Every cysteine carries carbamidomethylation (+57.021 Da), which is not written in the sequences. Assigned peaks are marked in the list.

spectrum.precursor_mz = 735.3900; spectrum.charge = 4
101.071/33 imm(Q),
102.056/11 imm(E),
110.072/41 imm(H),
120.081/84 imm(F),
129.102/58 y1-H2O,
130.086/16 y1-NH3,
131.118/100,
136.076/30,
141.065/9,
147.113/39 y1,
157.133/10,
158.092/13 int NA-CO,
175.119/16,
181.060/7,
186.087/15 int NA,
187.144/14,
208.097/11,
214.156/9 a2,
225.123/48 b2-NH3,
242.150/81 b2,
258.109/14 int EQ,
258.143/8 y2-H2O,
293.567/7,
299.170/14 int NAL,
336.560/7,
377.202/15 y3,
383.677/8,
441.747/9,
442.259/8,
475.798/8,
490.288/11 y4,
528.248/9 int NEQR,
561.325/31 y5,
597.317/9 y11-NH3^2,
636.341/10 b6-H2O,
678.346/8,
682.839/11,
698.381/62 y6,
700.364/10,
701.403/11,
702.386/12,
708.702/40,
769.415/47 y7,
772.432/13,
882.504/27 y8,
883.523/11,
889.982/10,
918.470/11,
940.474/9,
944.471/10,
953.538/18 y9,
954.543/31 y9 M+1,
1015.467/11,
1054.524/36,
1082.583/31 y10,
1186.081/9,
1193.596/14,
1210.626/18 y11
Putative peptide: LQNALNEQRVEFATLQEALAHALTEK picked at isotope +1 [0.70] / LQNALN(deam)EQRVEFATLQEALAHALTEK [0.05] / LQN(deam)ALNEQRVEFATLQEALAHALTEK [0.05]
Protein match: Nuclear mitotic apparatus protein 1 (NUMA1, Q14980)
Residues: 1034-1059
Taxon: Homo sapiens

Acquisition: Species sampled: Homo sapiens. Experimental condition: material: peripheral blood mononuclear cells; treatment: untreated control; extract: nuclear proteins; method: Q Exactive LC-MS/MS. Proteins were subjected to digestion with trypsin. Fragmentation method: HCD.